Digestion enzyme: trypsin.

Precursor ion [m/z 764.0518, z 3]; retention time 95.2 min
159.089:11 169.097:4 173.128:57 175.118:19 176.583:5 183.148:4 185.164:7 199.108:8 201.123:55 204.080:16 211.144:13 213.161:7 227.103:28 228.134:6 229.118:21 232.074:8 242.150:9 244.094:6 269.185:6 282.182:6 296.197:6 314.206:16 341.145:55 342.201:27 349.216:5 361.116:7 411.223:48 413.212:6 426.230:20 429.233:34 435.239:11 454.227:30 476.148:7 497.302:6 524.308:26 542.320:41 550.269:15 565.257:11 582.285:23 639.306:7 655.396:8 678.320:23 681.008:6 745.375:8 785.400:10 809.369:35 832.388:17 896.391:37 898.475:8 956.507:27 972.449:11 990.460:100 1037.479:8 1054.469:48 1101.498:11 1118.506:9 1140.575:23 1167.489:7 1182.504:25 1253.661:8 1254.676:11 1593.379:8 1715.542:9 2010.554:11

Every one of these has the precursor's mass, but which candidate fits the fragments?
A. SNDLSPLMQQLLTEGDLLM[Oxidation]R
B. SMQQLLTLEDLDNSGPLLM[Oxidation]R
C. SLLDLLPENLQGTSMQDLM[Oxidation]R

Candidate C, SLLDLLPENLQGTSMQDLM[Oxidation]R.

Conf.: 99%
Identified fragments: 990.460 y9-CH4SO; 173.128 a2; 341.145 PEN internal; 201.123 b2; 1054.469 y9; 411.223 b4-H2O; 542.320 b5; 896.391 y7; 809.369 y6; 429.233 b4; 454.227 LPEN internal; 227.103 PE internal; 342.201 LLD internal; 524.308 b5-H2O; 1182.504 y10; 678.320 y5; 582.285 PENLQ internal; 229.118 LD internal; 175.118 y1; 314.206 b3; 550.269 y4; 211.144 LP internal; 435.239 y3; 242.150 LQ internal; 199.108 PE-CO internal; 655.396 b6; 639.306 y11-H2O(2+); 228.134 NL internal; 296.197 b3-H2O; 244.094 EN internal; 413.212 NLQG internal; 183.148 LP-CO internal